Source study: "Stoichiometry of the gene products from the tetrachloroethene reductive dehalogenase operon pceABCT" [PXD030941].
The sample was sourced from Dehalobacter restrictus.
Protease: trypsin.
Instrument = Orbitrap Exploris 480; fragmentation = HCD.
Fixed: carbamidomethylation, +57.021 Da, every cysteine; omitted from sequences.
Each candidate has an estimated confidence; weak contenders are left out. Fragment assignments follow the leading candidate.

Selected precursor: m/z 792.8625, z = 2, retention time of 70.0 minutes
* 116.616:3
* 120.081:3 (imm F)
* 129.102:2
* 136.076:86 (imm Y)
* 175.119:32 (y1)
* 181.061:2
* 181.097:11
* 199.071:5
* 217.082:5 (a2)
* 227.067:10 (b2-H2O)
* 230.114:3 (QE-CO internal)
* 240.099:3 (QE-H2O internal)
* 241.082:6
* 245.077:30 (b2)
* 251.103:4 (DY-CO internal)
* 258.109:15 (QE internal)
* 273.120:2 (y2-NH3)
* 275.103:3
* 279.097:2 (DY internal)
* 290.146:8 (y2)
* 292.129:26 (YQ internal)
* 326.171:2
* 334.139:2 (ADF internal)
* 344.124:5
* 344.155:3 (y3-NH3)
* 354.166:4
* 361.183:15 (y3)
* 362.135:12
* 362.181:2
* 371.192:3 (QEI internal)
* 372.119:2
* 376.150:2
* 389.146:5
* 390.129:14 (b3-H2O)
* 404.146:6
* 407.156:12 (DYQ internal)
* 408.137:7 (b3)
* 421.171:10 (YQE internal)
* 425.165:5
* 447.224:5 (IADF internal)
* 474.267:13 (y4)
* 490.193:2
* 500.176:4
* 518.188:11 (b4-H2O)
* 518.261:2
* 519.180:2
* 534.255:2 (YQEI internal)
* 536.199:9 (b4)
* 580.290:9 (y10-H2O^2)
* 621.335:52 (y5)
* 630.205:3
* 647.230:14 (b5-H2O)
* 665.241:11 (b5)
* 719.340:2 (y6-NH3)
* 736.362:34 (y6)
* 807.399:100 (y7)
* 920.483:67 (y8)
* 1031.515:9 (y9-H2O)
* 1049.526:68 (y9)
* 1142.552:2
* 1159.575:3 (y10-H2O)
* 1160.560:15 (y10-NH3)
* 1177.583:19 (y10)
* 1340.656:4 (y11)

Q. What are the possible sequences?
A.
* EDYQEIADFLADR (confidence 0.99)

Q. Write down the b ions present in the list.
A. b2, b3, b4 and b5.